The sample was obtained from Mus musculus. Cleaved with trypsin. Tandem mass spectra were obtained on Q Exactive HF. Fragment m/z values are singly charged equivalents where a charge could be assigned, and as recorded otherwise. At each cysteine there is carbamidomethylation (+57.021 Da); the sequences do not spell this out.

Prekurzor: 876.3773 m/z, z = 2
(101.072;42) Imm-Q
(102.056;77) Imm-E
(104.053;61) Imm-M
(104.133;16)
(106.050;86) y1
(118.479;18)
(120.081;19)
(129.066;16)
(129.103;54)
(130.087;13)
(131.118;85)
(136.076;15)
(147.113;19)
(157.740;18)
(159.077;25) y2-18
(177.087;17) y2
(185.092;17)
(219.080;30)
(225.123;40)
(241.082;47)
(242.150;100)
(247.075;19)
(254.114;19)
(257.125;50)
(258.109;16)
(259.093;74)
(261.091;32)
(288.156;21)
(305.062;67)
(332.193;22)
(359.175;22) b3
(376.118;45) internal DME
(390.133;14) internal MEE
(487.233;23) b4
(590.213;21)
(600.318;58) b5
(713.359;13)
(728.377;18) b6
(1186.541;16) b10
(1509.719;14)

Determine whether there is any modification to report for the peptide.
None to report.

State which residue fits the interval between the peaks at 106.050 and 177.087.
A gap of 71.037 fits alanine (A), residue mass 71.037.

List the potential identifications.
MVQQLQEDVDMEEAS
How sure: very high, 99%
Alternative assignments: none close

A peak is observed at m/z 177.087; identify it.
Ion y2 is the peak at m/z 177.087: the last 2 residues (AS), charge 1+.